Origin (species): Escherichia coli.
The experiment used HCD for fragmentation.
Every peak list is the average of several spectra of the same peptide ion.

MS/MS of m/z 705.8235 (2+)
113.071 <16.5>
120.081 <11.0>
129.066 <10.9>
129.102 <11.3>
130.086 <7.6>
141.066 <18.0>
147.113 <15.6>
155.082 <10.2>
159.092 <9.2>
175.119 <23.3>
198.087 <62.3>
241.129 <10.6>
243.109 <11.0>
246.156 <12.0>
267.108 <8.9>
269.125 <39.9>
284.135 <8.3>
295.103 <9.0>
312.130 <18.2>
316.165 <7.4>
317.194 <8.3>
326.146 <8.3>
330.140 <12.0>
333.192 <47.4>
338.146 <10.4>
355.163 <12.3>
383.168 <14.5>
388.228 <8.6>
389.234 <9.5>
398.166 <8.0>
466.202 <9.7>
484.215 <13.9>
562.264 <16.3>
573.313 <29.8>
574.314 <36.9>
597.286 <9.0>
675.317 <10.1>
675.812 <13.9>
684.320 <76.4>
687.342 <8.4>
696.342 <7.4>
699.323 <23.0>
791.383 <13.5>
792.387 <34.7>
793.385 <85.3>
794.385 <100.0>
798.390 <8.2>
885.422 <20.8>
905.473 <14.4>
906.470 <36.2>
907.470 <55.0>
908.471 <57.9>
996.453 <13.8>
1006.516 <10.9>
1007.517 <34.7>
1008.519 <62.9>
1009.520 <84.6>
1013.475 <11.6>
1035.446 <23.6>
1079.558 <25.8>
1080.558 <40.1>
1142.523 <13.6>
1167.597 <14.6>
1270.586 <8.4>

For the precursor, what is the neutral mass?
1409.632 Da, obtained as 2 × (m/z − 1.00728).

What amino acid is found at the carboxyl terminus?
It is lysine (K).

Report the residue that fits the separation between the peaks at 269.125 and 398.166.
Difference 129.041, in line with glutamate (E) (residue mass 129.043).

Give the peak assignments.
a1 113.071, y1-H2O 129.102, y1-NH3 130.086, b1 141.066, y1 147.113, imm. W 159.092, b2 198.087, a3 241.129, b3 269.125, y2-NH3 316.165, y2 333.192, b4 398.166, int. VHND 466.202, y4 562.264, y5 699.323, y6 798.390, y7 885.422, y8-NH3 996.453, y8 1013.475, y9 1142.523, y11 1270.586

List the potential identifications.
[Carbamyl]-PGAEQSVHNDWK
Confidence in the match: confident

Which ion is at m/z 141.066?
The annotation at m/z 141.066 is b1, which stands for the first residue (P), charge 1+.

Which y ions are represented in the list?
y1, y2, y4, y5, y6, y7, y8, y9 and y11.

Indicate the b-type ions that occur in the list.
b1, b2, b3 and b4.